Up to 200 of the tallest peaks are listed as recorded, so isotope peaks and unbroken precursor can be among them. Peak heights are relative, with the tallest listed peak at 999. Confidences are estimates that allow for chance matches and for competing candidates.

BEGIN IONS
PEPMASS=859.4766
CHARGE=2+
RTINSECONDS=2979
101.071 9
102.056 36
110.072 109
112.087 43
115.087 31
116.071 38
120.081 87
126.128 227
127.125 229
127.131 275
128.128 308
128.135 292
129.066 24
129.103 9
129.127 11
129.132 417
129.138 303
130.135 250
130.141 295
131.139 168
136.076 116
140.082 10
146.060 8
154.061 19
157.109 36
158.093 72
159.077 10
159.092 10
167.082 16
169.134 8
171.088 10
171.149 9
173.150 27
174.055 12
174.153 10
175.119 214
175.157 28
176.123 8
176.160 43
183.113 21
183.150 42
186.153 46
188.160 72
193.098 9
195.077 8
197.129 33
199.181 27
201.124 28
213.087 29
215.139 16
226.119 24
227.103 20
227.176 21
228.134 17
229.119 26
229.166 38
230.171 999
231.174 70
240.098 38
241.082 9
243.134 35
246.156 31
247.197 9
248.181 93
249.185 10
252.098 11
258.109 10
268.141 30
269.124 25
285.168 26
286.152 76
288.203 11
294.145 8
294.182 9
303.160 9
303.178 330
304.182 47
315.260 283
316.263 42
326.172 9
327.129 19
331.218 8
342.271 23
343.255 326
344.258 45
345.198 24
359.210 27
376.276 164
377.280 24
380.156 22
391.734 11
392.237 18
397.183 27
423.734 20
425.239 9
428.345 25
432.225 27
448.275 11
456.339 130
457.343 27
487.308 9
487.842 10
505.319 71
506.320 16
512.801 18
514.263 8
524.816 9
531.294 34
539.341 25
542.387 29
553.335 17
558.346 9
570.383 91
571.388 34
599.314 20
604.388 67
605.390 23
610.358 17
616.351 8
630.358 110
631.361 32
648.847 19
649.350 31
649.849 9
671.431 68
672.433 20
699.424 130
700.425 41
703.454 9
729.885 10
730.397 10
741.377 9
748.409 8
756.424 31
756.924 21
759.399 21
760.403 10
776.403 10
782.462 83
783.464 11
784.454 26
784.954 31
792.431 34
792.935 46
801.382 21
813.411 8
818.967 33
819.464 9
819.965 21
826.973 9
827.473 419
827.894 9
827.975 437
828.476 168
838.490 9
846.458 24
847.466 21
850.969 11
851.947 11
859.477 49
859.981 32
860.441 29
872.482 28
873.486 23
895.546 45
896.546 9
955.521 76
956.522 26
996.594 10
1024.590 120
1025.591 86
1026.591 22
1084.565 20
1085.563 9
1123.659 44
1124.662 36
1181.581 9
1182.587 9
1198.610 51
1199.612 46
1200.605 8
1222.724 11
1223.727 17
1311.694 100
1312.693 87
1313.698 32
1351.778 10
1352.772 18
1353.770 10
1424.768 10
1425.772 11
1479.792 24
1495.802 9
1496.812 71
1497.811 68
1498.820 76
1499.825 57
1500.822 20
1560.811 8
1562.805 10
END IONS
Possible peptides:
- [TMT6plex]-ILNEM[Oxidation]LEVVEQR	0.99
Modifications: a TMT 6/10/11-plex tag on the N-terminus and oxidation on M5 | Chemical formula: C71[13C]4H129N18[15N]O24S | Calculated monoisotopic mass: 1716.9283 Da | Precursor error: +6.0 ppm | Share of listed intensity explained: 73% | Bonds covered: 11 of 11 | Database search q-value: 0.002 | Neutral mass: 1716.939 Da | Order not fixed by the main ion series: none
Ions assigned: whole tag (230.171); p-64^2 13C (827.975); p-64^2 (827.473); tag reporter (129.132); y2 (303.178); b1 (343.255); tag reporter (128.128); tag reporter (129.138); tag reporter (130.141); tag reporter (128.135); a1 (315.260); tag reporter (127.131); tag reporter (130.135); tag reporter (127.125); tag reporter (126.128); y1 (175.119); tag reporter (131.139); p-64^2 13C2 (828.476); b4 (699.424); b2 (456.339); b7-64 (1024.590); y5 (630.358); y11-64 (1311.694); b3 (570.383); y11-64 13C (1312.693); b7-64 13C (1025.591); b5-64 (782.462); y8-64 (955.521); y2-17 (286.152); y1-17 (158.093); whole tag 13C (231.174); a4 (671.431); y10-64 (1198.610); p^2 (859.477); y2 13C (304.182); y10-64 13C (1199.612); b1 13C (344.258); b6-64 (895.546); b8-64 (1123.659); immonium R-17 (112.087); a1 13C (316.263); b4 13C (700.425); y1-18 (157.109); immonium E (102.056); b8-64 13C (1124.662); b3 13C (571.388); y4 (531.294); p^2 13C (859.981); y5 13C (631.361); y11-64 13C2 (1313.698); a3 (542.387); y7 (872.482); y3 (432.225); b2 13C (457.343); y2-18 (285.168); y8-64 13C (956.522); a2 (428.345); b5 (846.458); y7 13C (873.486); b7-64 13C2 (1026.591); y6 (759.399); b5 13C (847.466); a4 13C (672.433); y9-64 (1084.565); tag reporter (129.127); b5-64 13C (783.464); b9-64 (1222.724); y6 13C (760.403); b6-64 13C (896.546); y9-64 13C (1085.563); immonium Q (101.071); y10-64 13C2 (1200.605); y4-17 (514.263); y1 13C (176.123)

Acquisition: Source species: Mus musculus. The proteins had been digested by trypsin. Instrument: Q Exactive, HCD.